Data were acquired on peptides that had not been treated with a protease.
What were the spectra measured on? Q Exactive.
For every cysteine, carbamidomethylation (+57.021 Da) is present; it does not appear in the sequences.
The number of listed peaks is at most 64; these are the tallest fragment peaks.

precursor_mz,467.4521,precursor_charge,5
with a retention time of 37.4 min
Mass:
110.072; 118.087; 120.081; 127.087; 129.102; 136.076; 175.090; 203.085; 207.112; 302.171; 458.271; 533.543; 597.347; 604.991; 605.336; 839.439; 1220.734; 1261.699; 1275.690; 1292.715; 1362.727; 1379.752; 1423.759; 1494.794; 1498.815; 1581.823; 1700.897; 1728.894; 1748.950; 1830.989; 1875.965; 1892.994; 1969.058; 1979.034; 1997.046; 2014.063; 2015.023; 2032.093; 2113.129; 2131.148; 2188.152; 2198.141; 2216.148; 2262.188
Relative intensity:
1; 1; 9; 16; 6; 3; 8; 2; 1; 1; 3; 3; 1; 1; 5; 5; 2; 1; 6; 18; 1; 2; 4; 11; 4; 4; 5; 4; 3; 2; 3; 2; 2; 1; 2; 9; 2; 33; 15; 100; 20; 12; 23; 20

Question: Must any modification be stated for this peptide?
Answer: No, none.

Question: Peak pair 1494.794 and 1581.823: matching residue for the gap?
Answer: That is a gap of 87.029, so it matches serine (S) (residue mass 87.032).

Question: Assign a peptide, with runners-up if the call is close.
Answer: AMPREKPARRVSDSFFRPSV
ID confidence: near certain

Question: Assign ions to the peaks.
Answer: 118.09 is y1, 120.08 is F immonium, 175.09 is a2, 203.09 is b2, 302.17 is y3, 458.27 is y4, 605.34 is y5, 839.44 is y7, 1494.79 is b13, 1581.82 is b14, 1700.90 is a15, 1728.89 is b15, 1748.95 is y15, 1875.97 is b16, 2014.06 is b17-18, 2015.02 is b17-17, 2113.13 is y18-18, 2131.15 is y18, 2188.15 is a19, 2198.14 is b19-18, 2216.15 is b19, 2262.19 is y19

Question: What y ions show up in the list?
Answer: y1, y3, y4, y5, y7, y15, y18 and y19.

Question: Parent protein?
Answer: Perilipin-1 (Plin1, Q8CGN5), residues 481 to 500.

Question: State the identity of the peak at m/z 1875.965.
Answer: Ion b16 is the peak at m/z 1875.965: the first 16 residues (AMPREKPARRVSDSFF), charge 1+.

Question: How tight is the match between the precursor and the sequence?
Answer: Theoretical m/z = 467.4517, thus error = +0.8 ppm.